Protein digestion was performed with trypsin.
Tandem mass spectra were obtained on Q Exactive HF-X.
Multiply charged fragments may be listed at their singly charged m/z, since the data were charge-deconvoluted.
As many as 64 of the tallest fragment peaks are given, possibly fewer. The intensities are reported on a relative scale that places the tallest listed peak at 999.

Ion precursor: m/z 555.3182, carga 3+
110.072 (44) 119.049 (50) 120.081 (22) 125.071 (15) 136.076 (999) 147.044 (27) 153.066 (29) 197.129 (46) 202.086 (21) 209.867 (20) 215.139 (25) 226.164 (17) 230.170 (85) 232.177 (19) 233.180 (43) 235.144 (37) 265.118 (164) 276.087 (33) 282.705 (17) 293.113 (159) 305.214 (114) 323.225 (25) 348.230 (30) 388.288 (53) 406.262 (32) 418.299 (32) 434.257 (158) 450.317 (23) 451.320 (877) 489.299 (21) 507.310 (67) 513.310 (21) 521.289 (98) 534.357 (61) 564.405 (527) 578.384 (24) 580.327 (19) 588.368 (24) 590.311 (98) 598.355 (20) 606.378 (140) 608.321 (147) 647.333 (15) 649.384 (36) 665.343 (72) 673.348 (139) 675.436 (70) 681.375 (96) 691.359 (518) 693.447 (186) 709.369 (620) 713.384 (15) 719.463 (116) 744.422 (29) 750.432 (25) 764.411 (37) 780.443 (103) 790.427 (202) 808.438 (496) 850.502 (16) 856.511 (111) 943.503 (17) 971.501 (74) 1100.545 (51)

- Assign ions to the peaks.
  y1 (451.320), y1++ (226.164), y2 (564.405), y2++ (282.705), y3 (693.447), y4 (856.511), b1 (434.257), b2 (521.289), b3 (608.321), b4 (709.369), b5 (808.438), b6 (971.501), b7 (1100.545), y3-H2O (675.436), b3-H2O (590.311), b4-H2O (691.359), b5-H2O (790.427), a1 (406.262), a3 (580.327), a4 (681.375), a5 (780.443), a6 (943.503), internal YE-CO (265.118), internal YE (293.113), immonium Y (136.076), tag ion (305.214)

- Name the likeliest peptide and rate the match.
  (tmtpro)-ESSTVYELK(tmtpro)
ID confidence: 0.99
Other candidates: none

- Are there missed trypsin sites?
  The peptide contains none.